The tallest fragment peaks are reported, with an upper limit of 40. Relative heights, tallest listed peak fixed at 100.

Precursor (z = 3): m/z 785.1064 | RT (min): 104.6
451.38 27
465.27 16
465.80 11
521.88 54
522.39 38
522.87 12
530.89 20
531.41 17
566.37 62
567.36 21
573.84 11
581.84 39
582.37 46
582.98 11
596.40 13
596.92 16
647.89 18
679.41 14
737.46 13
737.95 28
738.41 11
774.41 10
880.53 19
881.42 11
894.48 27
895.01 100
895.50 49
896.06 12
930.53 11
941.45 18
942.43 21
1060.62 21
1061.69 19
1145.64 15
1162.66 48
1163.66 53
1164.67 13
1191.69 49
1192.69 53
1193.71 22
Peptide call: (tmtpro)-LEWLTLMPNASNLDK(tmtpro), probability 90%
Modifications: a TMTpro tag on the N-terminus and a TMTpro tag on K15
Formula: C94[13C]14H175N21[15N]4O30S
Calculated monoisotopic mass: 2352.3008 Da
Precursor mass error: -1.5 ppm
Explained intensity: 35%
Bond coverage: 6 of 14
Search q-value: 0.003
Observed mass: 2352.297 Da
Ion assignments:
451.38 27 y(1)
465.27 16 unassigned
465.80 11 unassigned
521.88 54 unassigned
522.39 38 unassigned
522.87 12 unassigned
530.89 20 unassigned
531.41 17 unassigned
566.37 62 y(2)
567.36 21 y(2) iso1
573.84 11 unassigned
581.84 39 y(8)²⁺
582.37 46 unassigned
582.98 11 unassigned
596.40 13 b(7)²⁺
596.92 16 unassigned
647.89 18 unassigned
679.41 14 y(3)
737.46 13 b(10)²⁺
737.95 28 unassigned
738.41 11 unassigned
774.41 10 unassigned
880.53 19 y(5)
881.42 11 y(5) iso1
894.48 27 b(13)²⁺
895.01 100 unassigned
895.50 49 unassigned
896.06 12 unassigned
930.53 11 unassigned
941.45 18 unassigned
942.43 21 unassigned
1060.62 21 b(6)
1061.69 19 unassigned
1145.64 15 y(8)-NH3
1162.66 48 y(8)
1163.66 53 unassigned
1164.67 13 unassigned
1191.69 49 b(7)
1192.69 53 unassigned
1193.71 22 unassigned

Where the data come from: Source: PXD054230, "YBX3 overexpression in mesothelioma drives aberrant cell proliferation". The sample originates from Homo sapiens. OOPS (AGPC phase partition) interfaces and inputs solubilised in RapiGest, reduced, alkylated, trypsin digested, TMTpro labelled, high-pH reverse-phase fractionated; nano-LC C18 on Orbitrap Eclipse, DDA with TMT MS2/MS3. Conditions of this sample: material: cultured cells; mixed conditions: mesothelioma patient-derived cell lines 7T, 8T, 13T and healthy primary control cells. Peptides were generated by digestion with trypsin. Acquired with CID fragmentation. Fragment tolerance: 0.5 m/z.